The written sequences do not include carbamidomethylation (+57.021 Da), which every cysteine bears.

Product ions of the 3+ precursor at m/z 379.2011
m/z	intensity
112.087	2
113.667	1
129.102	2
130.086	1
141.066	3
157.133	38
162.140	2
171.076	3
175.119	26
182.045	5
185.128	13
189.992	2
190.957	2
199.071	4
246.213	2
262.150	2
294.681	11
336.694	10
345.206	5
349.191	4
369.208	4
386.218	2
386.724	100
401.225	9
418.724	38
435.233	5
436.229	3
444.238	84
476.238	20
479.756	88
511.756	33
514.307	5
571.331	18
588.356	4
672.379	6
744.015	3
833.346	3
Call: LADM(ox)TGLSRR - firm, 99%
Modifications: oxidation on M4; Monoisotopic mass: 1134.5815 Da; Mass error: -0.1 ppm; Intensity explained: 90%; Backbone bonds with an ion: 6 of 9; Protein match: LIM/homeobox protein Lhx6 (LHX6, Q9UPM6); Species: Homo sapiens; Precursor neutral mass: 1134.581 Da
Ion assignments:
- y7-64^2, 386.724
- y9-64^2, 479.756
- y8-64^2, 444.238
- a2, 157.133
- y7^2, 418.724
- y9^2, 511.756
- y1, 175.119
- y8^2, 476.238
- y5-17, 571.331
- b2, 185.128
- y5^2, 294.681
- y6-17^2, 336.694
- y3-17, 401.225
- y6-17, 672.379
- y6^2, 345.206
- y4-17, 514.307
- y5, 588.356
- Imm-R-17, 112.087

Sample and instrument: The analysed material came from Homo sapiens. Enzymatic digestion was performed using trypsin. The method of fragmentation was HCD.